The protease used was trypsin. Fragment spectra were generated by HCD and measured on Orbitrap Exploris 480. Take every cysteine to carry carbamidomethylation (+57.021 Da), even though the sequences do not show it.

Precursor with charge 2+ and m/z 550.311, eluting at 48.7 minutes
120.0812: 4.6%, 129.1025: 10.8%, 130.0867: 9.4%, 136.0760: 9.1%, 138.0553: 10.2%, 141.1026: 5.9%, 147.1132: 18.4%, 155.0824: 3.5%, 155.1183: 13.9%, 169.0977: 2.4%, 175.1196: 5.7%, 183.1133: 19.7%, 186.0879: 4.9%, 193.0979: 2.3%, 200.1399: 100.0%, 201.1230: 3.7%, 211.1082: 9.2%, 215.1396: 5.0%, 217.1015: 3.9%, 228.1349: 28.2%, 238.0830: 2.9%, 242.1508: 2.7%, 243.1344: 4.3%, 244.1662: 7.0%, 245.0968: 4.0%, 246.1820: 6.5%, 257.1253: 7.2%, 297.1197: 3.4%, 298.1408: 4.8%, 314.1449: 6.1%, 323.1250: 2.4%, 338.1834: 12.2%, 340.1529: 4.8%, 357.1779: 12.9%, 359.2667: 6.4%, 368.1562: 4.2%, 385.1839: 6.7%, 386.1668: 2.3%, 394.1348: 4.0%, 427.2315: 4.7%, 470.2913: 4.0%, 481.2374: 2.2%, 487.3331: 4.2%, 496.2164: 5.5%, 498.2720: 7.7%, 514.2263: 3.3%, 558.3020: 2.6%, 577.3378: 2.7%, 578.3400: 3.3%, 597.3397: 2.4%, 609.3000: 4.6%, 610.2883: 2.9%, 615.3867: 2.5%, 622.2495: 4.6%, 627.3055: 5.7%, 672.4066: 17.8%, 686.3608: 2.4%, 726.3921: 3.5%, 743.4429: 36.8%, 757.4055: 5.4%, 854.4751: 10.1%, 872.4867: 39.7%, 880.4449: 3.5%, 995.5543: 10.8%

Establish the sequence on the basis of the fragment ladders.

Converting the precursor at m/z 550.311 (2+) to neutral mass gives 1098.607 Da.

Start at 19.018 (water plus a proton) and follow the y series from the C-terminus:
y1 147.1132: +128.0954 = K
y2 246.1820: +99.0688 = V
y3 359.2667: +113.0847 = L/I
y5 615.3867: +256.1200 = a gap consistent with Q + Q
y6 672.4066: +57.0199 = G
y7 743.4429: +71.0363 = A
y8 872.4867: +129.0438 = E
MH+ exceeds the last y ion by 227.13, corresponding to a gap that may be A + R, or L/I + N, or Q + V (this step gives no order)

b-ion series, N-terminus onward, starting at 1.007 (a proton):
b2 228.1349: +227.1276 = a gap that may be A + R, or L/I + N, or Q + V (this step gives no order)
b3 357.1779: +129.0430 = E

These singly charged ions give only part of the sequence: (227.1276 Da)EAG(256.1200 Da)LVK. Mass does not tell L from I, so L stands for either.

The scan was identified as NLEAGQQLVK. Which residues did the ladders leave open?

Gap 227.1276 -> NL (227.127)
Gap 256.1200 -> QQ (256.117)
The peptide's calculated mass is 1098.603 Da.

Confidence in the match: 0.99
Peaks accounted for:
- y1, 147.11
- y2, 246.18
- y3, 359.27
- y5, 615.39
- y6, 672.41
- y7, 743.44
- y8, 872.49
- b2, 228.13
- b3, 357.18
- y1-H2O, 129.10
- y1-NH3, 130.09
- y8-H2O, 854.48
- b2-NH3, 211.11
- b3-NH3, 340.15
- a2, 200.14
- GQ internal, 186.09
- LE-CO internal, 215.14
- QL internal, 242.15
- LE internal, 243.13
- QQ internal, 257.13
- GQQ internal, 314.14
- AGQQ internal, 385.18
- EAGQ internal, 386.17
- GQQL internal, 427.23